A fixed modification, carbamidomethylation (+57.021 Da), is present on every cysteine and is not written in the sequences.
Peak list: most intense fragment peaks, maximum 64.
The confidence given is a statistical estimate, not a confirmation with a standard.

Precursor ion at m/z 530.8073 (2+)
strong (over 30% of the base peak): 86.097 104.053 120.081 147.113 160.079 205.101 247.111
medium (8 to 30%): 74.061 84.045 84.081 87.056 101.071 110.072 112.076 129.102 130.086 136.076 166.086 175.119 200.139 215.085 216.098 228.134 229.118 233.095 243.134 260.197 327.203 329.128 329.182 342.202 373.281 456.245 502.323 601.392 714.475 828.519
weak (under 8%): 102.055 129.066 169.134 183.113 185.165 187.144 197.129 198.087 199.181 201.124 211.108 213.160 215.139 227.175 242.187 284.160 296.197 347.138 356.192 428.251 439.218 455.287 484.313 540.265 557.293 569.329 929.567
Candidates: {"MTNIVEILK": "high, 99%"}
Precursor mass error: +0.2 ppm | Explained intensity: 55% | Cleavages seen: 8 of 8 | Neutral mass: 1059.600 Da | Peptide ends: one end was not made by the enzyme
Peak assignments:
104.053 immonium M
86.097 immonium L/I
205.101 a2
147.113 y1
260.197 y2
342.202 int(IVE)
129.102 y1-H2O
456.245 int(NIVE)
601.392 y5
502.323 y4
130.086 y1-NH3
87.056 immonium N
373.281 y3
84.081 immonium K-NH3
327.203 int(NIV)
84.045 immonium E-H2O
233.095 b2
215.085 b2-H2O
329.182 int(TNI)
329.128 b3-H2O
828.519 y7
714.475 y6
74.061 immonium T
347.138 b3
484.313 y4-H2O
455.287 int(IVEI)
428.251 int(TNIV)
242.187 y2-H2O
929.567 y8
102.055 immonium E

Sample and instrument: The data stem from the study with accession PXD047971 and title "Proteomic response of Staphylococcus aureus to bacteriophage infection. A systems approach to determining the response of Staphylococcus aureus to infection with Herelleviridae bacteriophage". In terms of species, the sample is from Staphylococcus aureus. Cells were lysed with lysostaphin and deoxycholate, reduced with TCEP, alkylated with chloroacetamide, precipitated with chloroform-methanol, digested with trypsin and desalted on C18. Analysis was by nanoLC reversed-phase C18 on a Q Exactive HF-X with nano-ESI. Experimental condition: strain: SA191REV (sequence type 239); material: cells; medium: LB. Proteins were cut into peptides with trypsin.